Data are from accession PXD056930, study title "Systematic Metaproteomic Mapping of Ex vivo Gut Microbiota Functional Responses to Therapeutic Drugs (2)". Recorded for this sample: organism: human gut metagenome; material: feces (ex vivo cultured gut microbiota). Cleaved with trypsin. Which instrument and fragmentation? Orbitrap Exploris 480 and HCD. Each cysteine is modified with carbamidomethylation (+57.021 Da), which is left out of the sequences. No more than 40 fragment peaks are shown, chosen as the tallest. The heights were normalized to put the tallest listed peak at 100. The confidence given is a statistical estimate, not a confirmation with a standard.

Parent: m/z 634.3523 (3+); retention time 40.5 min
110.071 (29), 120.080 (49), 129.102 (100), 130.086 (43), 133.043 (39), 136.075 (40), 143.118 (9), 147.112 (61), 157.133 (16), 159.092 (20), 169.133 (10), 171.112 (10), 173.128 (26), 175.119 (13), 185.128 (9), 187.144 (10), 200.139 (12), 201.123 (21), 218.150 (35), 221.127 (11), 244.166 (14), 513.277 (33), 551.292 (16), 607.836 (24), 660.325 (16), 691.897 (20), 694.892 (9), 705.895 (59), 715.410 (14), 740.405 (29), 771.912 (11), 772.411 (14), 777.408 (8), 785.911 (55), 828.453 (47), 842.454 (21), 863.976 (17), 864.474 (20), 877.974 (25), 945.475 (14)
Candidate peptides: {"RLQDLGFDRLPVCIAK": "99%"}
Formula: C84H141N25O23S | Calculated mass: 1900.0353 Da | Bonds covered: 8 of 15 | Neutral mass: 1900.035 Da | Order taken from the database: R1-D4, L5-D8, P11-V12
Annotated peaks: {"147.112": "y1", "218.150": "y2", "694.892": "y12++", "513.277": "b4", "945.475": "b8", "551.292": "b9++", "607.836": "b10++", "705.895": "b12++", "785.911": "b13++", "842.454": "b14++", "877.974": "b15++", "129.102": "y1-H2O", "130.086": "y1-NH3", "200.139": "y2-H2O", "201.123": "y2-NH3", "863.976": "y15-H2O++", "143.118": "int(LG-CO)", "157.133": "int(IA-CO)", "171.112": "int(LG)", "185.128": "int(IA)", "120.080": "immonium F", "133.043": "immonium C(cam)", "864.474": "y15-H2O++ M+1"}